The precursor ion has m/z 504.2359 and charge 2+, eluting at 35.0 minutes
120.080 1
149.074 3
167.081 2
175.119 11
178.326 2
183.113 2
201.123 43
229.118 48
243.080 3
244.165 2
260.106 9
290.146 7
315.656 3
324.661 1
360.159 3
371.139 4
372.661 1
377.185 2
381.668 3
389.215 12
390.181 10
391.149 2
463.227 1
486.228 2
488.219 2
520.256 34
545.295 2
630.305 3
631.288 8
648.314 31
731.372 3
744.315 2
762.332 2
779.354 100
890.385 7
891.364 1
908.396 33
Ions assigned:
175.12: y1
290.15: y2
389.22: y3
520.26: y4
648.31: y5
324.66: y5++
779.35: y6
390.18: y6++
908.40: y7
229.12: b2
360.16: b3
488.22: b4
630.31: y5-H2O
631.29: y5-NH3
315.66: y5-H2O++
762.33: y6-NH3
381.67: y6-NH3++
890.39: y7-H2O
891.36: y7-NH3
201.12: a2
260.11: int MQ
391.15: int MQM
Rank 1: VEMQMVDR, very high, 99%
Modifications: none
Elemental formula: C40H70N12O14S2
Error: -0.3 ppm
Explained intensity: 92%
Measured neutral mass: 1006.457 Da
Residues whose order the peaks leave open: none

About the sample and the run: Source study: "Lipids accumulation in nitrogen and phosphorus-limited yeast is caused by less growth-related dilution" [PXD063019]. Species in the dataset: Yarrowia lipolytica and Rhodotorula toruloides. Recorded for this sample: strain: IFO0880; material: cells; method: label-free data-dependent acquisition, Orbitrap Fusion Lumos. Protease: trypsin. The data were collected using HCD fragmentation.